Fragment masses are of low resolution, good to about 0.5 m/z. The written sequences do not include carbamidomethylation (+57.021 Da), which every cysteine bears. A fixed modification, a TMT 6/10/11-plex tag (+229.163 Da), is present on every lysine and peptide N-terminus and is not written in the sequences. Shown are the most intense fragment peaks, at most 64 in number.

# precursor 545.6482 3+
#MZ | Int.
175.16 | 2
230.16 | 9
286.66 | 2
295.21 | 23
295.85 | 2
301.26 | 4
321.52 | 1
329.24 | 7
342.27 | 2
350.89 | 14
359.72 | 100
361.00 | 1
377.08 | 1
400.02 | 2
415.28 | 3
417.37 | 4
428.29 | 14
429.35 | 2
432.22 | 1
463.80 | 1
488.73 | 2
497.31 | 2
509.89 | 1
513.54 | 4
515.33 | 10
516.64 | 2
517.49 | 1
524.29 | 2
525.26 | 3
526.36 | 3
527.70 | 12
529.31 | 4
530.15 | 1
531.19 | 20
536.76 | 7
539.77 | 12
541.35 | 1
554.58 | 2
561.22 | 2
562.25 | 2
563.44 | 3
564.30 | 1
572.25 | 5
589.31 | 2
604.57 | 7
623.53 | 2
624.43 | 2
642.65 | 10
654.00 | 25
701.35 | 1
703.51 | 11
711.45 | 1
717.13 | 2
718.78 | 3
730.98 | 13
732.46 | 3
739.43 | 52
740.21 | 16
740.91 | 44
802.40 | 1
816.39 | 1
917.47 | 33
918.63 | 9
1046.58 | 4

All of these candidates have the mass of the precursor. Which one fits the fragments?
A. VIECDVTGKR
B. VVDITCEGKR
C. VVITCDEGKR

Answer C: VVITCDEGKR. Matched b and y ions: 7 for A, 12 for B and 17 for C.

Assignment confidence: confident
Annotation: {"359.72": "y4++", "917.47": "b6", "654.00": "y9++", "295.21": "y3++", "428.29": "b2", "730.98": "b9++", "539.77": "prec-H2O+++", "918.63": "b6 isotope", "329.24": "b1", "604.57": "y8++", "1046.58": "b7", "301.26": "a1", "513.54": "a3", "417.37": "y5++", "497.31": "y6++", "429.35": "b2 isotope"}